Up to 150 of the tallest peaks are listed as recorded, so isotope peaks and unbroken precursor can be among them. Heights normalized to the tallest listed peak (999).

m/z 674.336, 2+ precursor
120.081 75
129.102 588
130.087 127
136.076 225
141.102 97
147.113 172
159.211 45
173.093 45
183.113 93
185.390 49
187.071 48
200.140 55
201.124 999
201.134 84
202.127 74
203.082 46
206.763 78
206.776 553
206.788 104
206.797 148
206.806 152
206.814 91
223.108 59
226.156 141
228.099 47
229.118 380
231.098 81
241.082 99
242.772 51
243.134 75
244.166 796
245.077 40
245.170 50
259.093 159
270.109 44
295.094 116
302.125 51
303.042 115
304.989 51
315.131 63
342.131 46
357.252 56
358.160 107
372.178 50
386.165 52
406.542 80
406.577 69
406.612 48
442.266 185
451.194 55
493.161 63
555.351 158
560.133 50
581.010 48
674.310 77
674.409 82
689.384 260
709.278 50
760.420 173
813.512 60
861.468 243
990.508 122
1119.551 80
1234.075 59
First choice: DLEETAGSTSIPK - 0.99
Modified residues: none; Theoretical neutral mass: 1346.6565 Da; Explained intensity: 56%; Backbone bonds with an ion: 8 of 12; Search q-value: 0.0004; Species: Homo sapiens; Stretches of unproven order: D1-L2, G7-S10
Annotated peaks: 129.102 is y1-H2O+ | 130.087 is y1-NH3+ | 147.113 is y1+ | 173.093 is internal TA | 201.124 is a2+ | 202.127 is a2+ M+1 | 226.156 is y2-H2O+ | 229.118 is b2+ | 231.098 is internal ET | 241.082 is internal EE-H2O | 243.134 is internal LE | 244.166 is y2+ | 245.170 is y2+ M+1 | 259.093 is internal EE | 357.252 is y3+ | 358.160 is b3+ | 372.178 is internal LEE | 689.384 is y7+ | 760.420 is y8+ | 861.468 is y9+ | 990.508 is y10+ | 1119.551 is y11+

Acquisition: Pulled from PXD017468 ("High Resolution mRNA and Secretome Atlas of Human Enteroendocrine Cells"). Sample source (organism): Homo sapiens. Recorded for this sample: material: organoid conditioned medium; treatment: forskolin; dose: 10 µM; time: 24 h secretion after 5 days differentiation; extract: 10 kDa filtrate, endogenous peptides. Digestion: trypsin. Acquisition details: instrument Q Exactive HF, fragmentation HCD.